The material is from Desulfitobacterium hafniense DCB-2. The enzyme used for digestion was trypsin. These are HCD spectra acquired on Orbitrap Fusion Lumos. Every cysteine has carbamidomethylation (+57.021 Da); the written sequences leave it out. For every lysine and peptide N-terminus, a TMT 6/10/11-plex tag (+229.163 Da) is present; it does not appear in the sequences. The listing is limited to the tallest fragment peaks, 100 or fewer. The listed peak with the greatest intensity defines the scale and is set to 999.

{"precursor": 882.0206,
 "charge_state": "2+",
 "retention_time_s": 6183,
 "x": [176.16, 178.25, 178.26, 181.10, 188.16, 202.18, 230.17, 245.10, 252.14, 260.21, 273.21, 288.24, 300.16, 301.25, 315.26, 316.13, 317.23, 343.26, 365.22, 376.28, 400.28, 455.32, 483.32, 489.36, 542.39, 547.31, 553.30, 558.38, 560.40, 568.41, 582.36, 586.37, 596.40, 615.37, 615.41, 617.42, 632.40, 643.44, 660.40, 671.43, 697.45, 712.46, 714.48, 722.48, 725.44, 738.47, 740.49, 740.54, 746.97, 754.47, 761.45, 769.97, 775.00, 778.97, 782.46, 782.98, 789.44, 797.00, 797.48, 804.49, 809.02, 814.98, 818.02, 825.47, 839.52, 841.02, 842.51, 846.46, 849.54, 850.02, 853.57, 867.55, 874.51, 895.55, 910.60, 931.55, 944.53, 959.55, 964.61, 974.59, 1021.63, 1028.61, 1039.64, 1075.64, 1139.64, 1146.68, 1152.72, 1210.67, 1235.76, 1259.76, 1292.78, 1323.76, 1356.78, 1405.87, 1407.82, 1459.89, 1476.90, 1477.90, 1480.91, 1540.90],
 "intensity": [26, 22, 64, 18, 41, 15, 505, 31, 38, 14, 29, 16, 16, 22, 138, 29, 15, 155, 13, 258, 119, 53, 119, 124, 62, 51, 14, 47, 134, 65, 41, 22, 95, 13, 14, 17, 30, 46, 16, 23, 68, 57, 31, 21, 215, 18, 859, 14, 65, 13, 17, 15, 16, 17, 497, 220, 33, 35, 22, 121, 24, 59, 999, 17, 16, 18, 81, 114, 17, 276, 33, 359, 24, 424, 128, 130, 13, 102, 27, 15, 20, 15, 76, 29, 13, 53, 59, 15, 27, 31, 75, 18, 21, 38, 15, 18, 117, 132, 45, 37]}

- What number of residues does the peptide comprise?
  Peptide length = 12 residues.

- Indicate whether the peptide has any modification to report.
  Yes, the following: oxidation on M3 and oxidation on M9.

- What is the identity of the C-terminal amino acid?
  Lysine, K.

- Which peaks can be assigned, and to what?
  230.17 tag ion; 315.26 a(1); 343.26 b(1); 376.28 y(1); 400.28 b(2); 483.32 b(3)-CH4SO; 489.36 y(2); 542.39 y(3)-H2O; 547.31 b(3); 560.40 y(3); 596.40 b(4)-CH4SO; 632.40 a(4); 643.44 y(4)-CH4SO; 660.40 b(4); 725.44 b(5)-CH4SO; 740.49 y(5)-CH4SO; 761.45 a(5); 782.46 b(6)-CH4SO; 789.44 b(5); 804.49 y(5); 846.46 b(6); 850.02 prec-CH4SO 2+; 853.57 y(6)-CH4SO; 895.55 b(7)-CH4SO; 910.60 y(7)-CH4SO; 931.55 a(7); 959.55 b(7); 974.59 y(7); 1039.64 y(8)-CH4SO; 1139.64 b(9)-CH4SO; 1152.72 y(9)-CH4SO; 1210.67 b(10)-CH4SO; 1323.76 b(11)-CH4SO; 1356.78 y(11)-CH4SO

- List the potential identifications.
  LGM(ox)LEGIPM(ox)ALK (99%)

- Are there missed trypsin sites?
  No missed cleavages.

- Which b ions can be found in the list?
  b1, b2, b3, b4, b5, b6 and b7.

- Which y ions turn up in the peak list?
  y1, y2, y3, y5 and y7.